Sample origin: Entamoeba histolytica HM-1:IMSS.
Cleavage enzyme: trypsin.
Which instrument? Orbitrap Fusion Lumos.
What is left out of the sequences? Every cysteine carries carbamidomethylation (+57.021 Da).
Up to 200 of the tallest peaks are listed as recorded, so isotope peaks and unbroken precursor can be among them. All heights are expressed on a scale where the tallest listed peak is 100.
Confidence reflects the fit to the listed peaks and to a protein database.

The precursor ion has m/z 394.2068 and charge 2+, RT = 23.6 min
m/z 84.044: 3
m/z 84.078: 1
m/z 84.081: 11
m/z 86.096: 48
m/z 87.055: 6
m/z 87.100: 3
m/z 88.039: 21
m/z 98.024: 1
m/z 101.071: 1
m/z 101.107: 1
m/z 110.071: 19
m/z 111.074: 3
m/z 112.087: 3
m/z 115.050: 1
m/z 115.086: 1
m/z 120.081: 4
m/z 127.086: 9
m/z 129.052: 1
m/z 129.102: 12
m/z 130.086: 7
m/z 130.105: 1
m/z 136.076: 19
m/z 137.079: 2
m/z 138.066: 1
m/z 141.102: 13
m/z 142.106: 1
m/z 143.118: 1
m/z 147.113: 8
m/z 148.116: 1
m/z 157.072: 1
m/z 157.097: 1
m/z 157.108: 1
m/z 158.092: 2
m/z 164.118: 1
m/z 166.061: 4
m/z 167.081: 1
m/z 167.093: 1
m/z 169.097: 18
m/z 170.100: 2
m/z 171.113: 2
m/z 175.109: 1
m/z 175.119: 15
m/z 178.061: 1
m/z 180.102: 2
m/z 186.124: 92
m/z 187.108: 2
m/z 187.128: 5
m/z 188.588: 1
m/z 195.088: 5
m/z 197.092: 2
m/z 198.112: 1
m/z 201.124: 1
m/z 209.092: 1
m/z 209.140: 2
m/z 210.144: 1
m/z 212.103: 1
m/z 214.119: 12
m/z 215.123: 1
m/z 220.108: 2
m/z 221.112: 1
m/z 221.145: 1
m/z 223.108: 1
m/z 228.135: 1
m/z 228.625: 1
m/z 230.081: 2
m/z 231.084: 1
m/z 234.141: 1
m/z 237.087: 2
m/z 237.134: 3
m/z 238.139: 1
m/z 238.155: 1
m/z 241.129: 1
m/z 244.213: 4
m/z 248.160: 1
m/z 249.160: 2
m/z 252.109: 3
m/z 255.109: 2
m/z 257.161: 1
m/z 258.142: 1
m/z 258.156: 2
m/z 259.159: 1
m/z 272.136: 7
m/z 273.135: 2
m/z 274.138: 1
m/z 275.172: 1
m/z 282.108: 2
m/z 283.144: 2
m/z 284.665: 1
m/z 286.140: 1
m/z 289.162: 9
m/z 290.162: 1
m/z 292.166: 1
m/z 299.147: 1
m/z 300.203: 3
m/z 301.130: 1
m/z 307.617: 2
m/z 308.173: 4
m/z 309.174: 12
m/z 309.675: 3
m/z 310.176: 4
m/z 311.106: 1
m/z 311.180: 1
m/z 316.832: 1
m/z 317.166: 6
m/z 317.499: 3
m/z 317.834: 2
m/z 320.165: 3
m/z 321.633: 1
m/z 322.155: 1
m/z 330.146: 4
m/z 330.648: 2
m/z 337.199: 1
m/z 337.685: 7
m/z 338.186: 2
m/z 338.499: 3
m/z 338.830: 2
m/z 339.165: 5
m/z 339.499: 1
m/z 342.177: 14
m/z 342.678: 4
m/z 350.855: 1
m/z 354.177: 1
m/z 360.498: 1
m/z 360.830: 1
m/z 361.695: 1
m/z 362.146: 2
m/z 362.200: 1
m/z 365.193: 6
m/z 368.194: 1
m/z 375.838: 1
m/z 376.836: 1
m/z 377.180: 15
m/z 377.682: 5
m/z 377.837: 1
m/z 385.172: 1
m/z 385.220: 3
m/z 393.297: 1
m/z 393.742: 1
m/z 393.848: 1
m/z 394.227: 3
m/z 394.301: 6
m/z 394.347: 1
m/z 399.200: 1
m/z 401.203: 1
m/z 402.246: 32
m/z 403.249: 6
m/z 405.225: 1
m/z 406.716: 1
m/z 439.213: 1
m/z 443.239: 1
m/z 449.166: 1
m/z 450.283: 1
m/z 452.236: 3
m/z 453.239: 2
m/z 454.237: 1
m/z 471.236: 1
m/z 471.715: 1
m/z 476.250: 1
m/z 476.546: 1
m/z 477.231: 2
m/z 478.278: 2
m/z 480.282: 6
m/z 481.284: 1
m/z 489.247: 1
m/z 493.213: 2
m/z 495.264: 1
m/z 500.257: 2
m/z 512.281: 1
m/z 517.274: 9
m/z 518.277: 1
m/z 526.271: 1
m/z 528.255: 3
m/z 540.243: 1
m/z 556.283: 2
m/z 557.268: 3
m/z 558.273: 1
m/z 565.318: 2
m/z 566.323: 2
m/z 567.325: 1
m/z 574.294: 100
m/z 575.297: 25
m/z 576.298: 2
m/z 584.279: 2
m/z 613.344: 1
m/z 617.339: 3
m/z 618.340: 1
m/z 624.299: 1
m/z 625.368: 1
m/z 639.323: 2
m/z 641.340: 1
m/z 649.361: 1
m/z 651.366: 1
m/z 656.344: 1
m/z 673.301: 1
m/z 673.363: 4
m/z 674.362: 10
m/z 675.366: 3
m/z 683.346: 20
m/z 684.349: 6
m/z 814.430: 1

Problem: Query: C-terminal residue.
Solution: Arginine, symbol R.

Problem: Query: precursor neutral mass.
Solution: 786.399 Da, which is the difference m/z − 1.00728 multiplied by 2.

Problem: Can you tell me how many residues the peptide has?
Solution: 7 residues.

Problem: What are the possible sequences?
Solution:
1) NVGDINR - very strong

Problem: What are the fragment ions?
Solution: 86.096 is immonium L/I; 87.055 is a1; 87.100 is immonium L/I iso1; 88.039 is immonium D; 112.087 is immonium R-NH3; 129.102 is int. VG-CO; 130.105 is int. VG-CO iso1; 157.097 is int. VG; 157.108 is y1-H2O; 158.092 is y1-NH3; 175.119 is y1; 186.124 is a2; 187.128 is a2 iso1; 197.092 is b2-NH3; 214.119 is b2; 215.123 is b2 iso1; 228.135 is int. IN; 272.136 is y2-NH3; 286.140 is int. GDI; 289.162 is y2; 290.162 is y2 iso1; 385.220 is y3-NH3; 402.246 is y3; 403.249 is y3 iso1; 517.274 is y4; 518.277 is y4 iso1; 556.283 is y5-H2O; 557.268 is y5-NH3; 558.273 is y5-NH3 iso1; 574.294 is y5; 575.297 is y5 iso1; 576.298 is y5 iso2; 673.363 is y6
Probably mixed in: IGHGIYK, charge 2, m/z 394.23; its peaks: 147.113 is y1; 171.113 is b2; 308.173 is b3; 310.176 is y2; 365.193 is b4; 478.278 is b5; 480.282 is y4; 617.339 is y5; 641.340 is b6; 674.362 is y6